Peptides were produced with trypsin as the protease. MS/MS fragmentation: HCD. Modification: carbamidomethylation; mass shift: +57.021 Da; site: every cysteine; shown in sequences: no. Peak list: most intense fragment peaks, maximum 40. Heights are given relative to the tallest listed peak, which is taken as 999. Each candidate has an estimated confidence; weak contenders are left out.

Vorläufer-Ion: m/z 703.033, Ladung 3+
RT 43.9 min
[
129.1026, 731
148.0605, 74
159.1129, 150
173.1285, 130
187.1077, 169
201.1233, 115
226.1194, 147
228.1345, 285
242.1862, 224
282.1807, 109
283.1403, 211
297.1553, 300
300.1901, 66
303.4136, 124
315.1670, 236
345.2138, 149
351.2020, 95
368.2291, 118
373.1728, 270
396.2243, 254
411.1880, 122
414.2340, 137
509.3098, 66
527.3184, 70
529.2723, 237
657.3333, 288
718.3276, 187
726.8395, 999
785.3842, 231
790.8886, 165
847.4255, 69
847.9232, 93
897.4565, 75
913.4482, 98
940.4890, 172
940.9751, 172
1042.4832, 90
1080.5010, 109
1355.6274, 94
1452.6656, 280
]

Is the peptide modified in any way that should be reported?
No.

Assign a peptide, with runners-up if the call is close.
1. GGLSVIKPPTDEQQQRPQE (99%)

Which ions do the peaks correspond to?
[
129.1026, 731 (none)
148.0605, 74 (y1)
159.1129, 150 (int. SV-CO)
173.1285, 130 (int. LS-CO)
187.1077, 169 (int. SV)
201.1233, 115 (int. LS)
226.1194, 147 (int. PQ)
228.1345, 285 (b3)
242.1862, 224 (int. IK)
282.1807, 109 (int. LSV-H2O)
283.1403, 211 (none)
297.1553, 300 (b4-H2O)
300.1901, 66 (int. LSV)
303.4136, 124 (none)
315.1670, 236 (b4)
345.2138, 149 (none)
351.2020, 95 (none)
368.2291, 118 (b8-NH3++)
373.1728, 270 (y3)
396.2243, 254 (b5-H2O)
411.1880, 122 (int. PPTD)
414.2340, 137 (b5)
509.3098, 66 (b6-H2O)
527.3184, 70 (b6)
529.2723, 237 (y4)
657.3333, 288 (y5)
718.3276, 187 (y12-NH3++)
726.8395, 999 (y12++)
785.3842, 231 (y6)
790.8886, 165 (y13++)
847.4255, 69 (y14++)
847.9232, 93 (y14++ 13C)
897.4565, 75 (none)
913.4482, 98 (y7)
940.4890, 172 (y16++)
940.9751, 172 (none)
1042.4832, 90 (y8)
1080.5010, 109 (none)
1355.6274, 94 (y11)
1452.6656, 280 (y12)
]